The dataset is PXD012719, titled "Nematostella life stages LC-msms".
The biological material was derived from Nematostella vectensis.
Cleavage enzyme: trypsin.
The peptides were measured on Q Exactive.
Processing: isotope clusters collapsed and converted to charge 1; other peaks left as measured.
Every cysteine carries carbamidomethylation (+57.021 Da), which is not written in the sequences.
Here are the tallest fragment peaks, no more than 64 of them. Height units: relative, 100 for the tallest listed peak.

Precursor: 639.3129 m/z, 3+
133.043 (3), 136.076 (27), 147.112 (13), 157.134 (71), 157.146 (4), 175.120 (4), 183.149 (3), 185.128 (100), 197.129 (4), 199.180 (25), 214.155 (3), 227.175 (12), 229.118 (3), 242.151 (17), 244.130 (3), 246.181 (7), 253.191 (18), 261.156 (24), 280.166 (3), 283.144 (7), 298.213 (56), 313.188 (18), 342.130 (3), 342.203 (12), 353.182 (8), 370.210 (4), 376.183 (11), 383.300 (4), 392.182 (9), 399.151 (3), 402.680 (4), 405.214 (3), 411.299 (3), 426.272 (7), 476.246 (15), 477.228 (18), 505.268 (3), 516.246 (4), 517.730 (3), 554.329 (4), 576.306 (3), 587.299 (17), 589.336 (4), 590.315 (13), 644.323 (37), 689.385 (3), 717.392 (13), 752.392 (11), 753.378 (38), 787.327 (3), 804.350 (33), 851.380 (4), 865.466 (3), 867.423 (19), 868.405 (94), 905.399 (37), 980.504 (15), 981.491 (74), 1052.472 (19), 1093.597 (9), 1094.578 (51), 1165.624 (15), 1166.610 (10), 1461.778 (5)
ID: ALQLQYFFTCGPDEVK
Estimated confidence: 99%
PTMs: only the fixed ones | Chemical formula: C88H130N20O26S | Precursor error: -0.9 ppm | Cleavages seen: 12 of 15 | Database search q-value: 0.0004 | Source protein: Obg-like ATPase 1 (NEMVEDRAFT_v1g164749, A7S018) | Organism: Nematostella vectensis | Neutral mass: 1914.917 Da | Stretches of unproven order: A1-L2, P12-E14
Fragment assignments: 133.043: immonium C(cam), 136.076: immonium Y, 147.112: y1, 157.134: a2, 185.128: b2, 214.155: int. LQ-CO, 229.118: int. EV, 242.151: int. LQ, 246.181: y2, 313.188: b3, 342.130: int. PDE, 370.210: int. QLQ, 399.151: int. GPDE, 402.680: y7²⁺, 405.214: int. LQY, 426.272: b4, 517.730: y9-H2O²⁺, 554.329: b5, 587.299: y5, 644.323: y6, 717.392: b6, 787.327: y7-NH3, 804.350: y7, 905.399: y8, 1052.472: y9, 1094.578: b9-H2O